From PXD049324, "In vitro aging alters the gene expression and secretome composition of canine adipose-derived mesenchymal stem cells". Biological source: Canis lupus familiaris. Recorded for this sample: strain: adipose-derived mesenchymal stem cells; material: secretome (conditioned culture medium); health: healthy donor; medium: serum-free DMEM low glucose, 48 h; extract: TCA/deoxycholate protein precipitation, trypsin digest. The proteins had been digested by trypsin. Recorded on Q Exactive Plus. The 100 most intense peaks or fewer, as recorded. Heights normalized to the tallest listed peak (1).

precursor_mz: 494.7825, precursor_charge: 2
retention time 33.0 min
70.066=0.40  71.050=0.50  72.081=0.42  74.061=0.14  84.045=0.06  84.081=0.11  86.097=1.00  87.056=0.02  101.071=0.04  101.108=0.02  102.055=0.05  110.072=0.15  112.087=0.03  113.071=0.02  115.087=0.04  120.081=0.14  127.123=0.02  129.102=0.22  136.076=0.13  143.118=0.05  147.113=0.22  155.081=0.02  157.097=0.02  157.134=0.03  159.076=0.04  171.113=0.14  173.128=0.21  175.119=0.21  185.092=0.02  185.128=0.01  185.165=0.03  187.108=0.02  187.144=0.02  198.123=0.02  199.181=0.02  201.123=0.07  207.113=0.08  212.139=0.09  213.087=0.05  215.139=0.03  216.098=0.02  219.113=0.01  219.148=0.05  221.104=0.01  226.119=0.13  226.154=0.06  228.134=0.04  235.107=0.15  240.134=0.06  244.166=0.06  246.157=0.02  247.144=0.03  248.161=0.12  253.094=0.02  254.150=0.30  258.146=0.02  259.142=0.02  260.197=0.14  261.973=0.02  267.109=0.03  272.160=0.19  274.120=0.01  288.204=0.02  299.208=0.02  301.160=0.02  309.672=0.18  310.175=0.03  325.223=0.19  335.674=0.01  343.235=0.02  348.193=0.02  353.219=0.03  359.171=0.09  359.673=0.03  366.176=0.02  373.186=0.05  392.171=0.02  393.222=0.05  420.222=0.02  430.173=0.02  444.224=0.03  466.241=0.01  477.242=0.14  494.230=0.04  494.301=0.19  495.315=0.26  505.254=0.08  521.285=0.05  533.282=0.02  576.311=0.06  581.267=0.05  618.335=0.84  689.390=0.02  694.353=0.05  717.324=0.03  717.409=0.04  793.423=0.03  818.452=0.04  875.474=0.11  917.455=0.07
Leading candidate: LGTVPQFAR (near certain)
PTMs: none | Molecular formula: C45H73N13O12 | Backbone bonds with an ion: 8 of 8 | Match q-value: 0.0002 | Protein match: Basement membrane-specific heparan sulfate proteoglycan core protein (HSPG2, A0A8C0M575) | Residues: 109-117 | Organism: Canis lupus | Neutral mass: 987.550 Da
Ion assignments: {"175.12": "y1", "246.16": "y2", "393.22": "y3", "521.29": "y4", "618.34": "y5", "309.67": "y5(2+)", "717.41": "y6", "818.45": "y7", "875.47": "y8", "171.11": "b2", "272.16": "b3", "301.16": "y5-17(2+)", "254.15": "b3-18", "353.22": "b4-18", "143.12": "a2", "244.17": "a3", "159.08": "internal-GT", "173.13": "internal-TV-28", "198.12": "internal-PQ-28", "201.12": "internal-TV", "219.11": "internal-FA", "226.12": "internal-PQ", "240.13": "internal-GTV-18", "258.15": "internal-GTV", "373.19": "internal-PQF", "444.22": "internal-PQFA", "70.07": "imm P", "72.08": "imm V", "74.06": "imm T", "84.05": "imm Q-17", "86.10": "imm L/I", "101.07": "imm Q", "112.09": "imm R-17", "120.08": "imm F", "310.18": "y5(2+) isotope"}
Another precursor seems to contribute: SQIHDIVLVGGSTR [z=3] - b2 216.10, y4 420.22, b4 466.24, y5 477.24, y6 576.31, b5 581.27, y7 689.39, b6 694.35, b7 793.42